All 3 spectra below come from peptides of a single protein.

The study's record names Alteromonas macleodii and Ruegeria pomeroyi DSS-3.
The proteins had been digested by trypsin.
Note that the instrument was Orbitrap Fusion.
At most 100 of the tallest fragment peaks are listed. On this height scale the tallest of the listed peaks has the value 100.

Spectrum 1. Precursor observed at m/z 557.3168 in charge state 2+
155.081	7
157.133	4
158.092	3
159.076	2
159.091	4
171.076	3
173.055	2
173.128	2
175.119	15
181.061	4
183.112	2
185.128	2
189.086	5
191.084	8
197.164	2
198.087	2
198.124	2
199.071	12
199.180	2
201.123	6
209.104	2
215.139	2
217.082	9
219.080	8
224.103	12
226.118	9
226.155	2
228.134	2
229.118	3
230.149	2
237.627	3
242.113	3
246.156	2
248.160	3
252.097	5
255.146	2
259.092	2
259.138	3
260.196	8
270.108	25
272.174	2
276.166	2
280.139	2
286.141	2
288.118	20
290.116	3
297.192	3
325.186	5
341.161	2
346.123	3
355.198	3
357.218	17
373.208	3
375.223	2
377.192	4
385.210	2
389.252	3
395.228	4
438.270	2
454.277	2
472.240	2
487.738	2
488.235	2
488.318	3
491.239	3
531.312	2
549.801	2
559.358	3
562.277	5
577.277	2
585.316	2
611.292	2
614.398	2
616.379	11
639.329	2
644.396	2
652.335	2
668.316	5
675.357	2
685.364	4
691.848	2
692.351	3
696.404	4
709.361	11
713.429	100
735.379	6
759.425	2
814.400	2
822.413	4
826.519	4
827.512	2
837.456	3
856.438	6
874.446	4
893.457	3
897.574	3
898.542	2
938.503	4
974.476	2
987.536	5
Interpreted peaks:
y1 +R: 175.119
y2 +T: 276.166
y3 +L: 389.252
y4 +V: 488.318
y5 +A: 559.358
y6 +G: 616.379
y7 +P: 713.429
y7²⁺: 357.218
y8 +L: 826.519
b2 +ES: 217.082
b3 +A: 288.118
y1-NH3: 158.092
y2-NH3: 259.138
y7-NH3: 696.404
b2-H2O: 199.071
b3-H2O: 270.108
a2: 189.086
internal PG: 155.081
internal AL-CO: 157.133
internal SA: 159.076
internal AL: 185.128
internal LT: 215.139
internal PGA: 226.118
internal GAV: 228.134
internal PGAV: 325.186
internal PGAVL: 438.270
First choice: ESALPGAVLTR (99%)
Likely also present: GDLSEEVTKGGATFTR [z=3] - b2 173.055, b3 286.141, y7 709.361, y8 837.456, y9 938.503

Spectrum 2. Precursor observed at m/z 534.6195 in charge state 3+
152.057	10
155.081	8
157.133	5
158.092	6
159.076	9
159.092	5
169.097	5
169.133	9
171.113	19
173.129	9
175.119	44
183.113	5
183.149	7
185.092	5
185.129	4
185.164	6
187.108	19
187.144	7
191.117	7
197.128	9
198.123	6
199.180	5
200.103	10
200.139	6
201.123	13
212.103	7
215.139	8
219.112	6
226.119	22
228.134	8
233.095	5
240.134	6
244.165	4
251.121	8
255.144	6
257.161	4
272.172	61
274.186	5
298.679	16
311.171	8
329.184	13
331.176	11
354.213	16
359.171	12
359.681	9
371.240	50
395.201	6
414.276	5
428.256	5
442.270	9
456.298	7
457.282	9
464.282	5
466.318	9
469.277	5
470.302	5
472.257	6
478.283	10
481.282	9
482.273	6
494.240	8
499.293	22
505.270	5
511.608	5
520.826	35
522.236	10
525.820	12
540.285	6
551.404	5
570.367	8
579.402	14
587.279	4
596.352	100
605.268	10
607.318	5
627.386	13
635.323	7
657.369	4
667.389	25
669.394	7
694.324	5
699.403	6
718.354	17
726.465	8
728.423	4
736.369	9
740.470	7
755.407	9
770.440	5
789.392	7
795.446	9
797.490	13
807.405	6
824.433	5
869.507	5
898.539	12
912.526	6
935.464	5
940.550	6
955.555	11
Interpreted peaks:
y1 +R: 175.119
y2 +V: 274.186
y3 +P: 371.240
y4 +Q: 499.293
y5 +P: 596.352
y5²⁺: 298.679
y6 +A: 667.389
y7 +Q: 795.446
b5: 472.257
b6 +Y: 635.323
b7 +T: 736.369
b8 +A: 807.405
b9 +Q: 935.464
y1-NH3: 158.092
y2-NH3: 257.161
y3-NH3: 354.213
y4-NH3: 482.273
b7-H2O: 718.354
b8-H2O: 789.392
a2: 183.149
internal PGG: 212.103
internal PGGF: 359.171
internal PGGFY: 522.236
First choice: LPGGFYTAQAPQPVR (99%)

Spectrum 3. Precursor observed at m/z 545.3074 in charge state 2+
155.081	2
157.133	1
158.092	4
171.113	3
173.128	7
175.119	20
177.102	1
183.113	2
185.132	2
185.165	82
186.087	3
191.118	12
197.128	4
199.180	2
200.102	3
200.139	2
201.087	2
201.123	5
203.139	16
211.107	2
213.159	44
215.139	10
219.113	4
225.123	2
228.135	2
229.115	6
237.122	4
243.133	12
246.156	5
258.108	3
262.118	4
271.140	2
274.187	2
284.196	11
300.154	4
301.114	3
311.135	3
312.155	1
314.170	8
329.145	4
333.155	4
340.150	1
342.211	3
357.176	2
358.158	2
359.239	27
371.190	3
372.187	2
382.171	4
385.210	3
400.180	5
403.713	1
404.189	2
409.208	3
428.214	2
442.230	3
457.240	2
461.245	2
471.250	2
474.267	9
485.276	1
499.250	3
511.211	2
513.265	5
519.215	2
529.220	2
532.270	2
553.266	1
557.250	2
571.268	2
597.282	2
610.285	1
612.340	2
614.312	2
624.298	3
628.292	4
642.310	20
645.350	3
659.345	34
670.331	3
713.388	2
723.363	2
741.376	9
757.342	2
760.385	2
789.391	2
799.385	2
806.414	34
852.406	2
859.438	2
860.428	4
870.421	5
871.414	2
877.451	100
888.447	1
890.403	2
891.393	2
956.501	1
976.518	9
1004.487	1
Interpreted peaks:
y1 +R: 175.119
y2 +A: 246.156
y3 +L: 359.239
y4 +D: 474.267
y6 +NA: 659.345
y7 +F: 806.414
y7²⁺: 403.713
y8 +A: 877.451
y9 +V: 976.518
b2 +LV: 213.159
b3 +A: 284.196
y1-NH3: 158.092
y3-NH3: 342.211
y4-NH3: 457.240
y7-NH3: 789.391
y8-H2O: 859.438
y8-NH3: 860.428
a2: 185.165
internal VA: 171.113
internal NA: 186.087
internal AF-CO: 191.118
internal AF: 219.113
internal FN: 262.118
internal ADL: 300.154
internal NAD: 301.114
internal AFN: 333.155
internal ADLA: 371.190
internal AFNA: 404.189
First choice: LVAFNADLAR (99%)

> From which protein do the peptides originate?
Protein nucleotidyltransferase YdiU (ydiU, Q5LQK9, Ruegeria pomeroyi).

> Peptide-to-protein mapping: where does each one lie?
LPGGFYTAQAPQPVR (14-28), LVAFNADLAR (32-41), ESALPGAVLTR (162-172).

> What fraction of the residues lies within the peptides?
In residues: 36 of 472, or 8%.